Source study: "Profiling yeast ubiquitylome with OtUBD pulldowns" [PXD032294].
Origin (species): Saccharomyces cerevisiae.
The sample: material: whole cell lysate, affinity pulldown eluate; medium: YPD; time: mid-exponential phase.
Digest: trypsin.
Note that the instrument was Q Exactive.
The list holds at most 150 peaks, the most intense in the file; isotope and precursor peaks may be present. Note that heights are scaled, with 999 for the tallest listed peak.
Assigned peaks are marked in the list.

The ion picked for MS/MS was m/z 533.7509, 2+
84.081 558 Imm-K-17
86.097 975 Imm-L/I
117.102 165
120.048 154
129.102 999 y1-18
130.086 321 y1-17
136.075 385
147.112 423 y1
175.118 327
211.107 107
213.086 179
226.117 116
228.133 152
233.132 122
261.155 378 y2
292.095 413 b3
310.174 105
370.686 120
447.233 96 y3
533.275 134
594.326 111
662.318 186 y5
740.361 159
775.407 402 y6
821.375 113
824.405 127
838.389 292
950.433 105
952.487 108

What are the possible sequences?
{"SGM[Oxidation]LQSWNK": "confident"}

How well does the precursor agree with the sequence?
From the calculated m/z, 533.7529, an error of -3.8 ppm follows.

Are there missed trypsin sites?
No missed cleavages.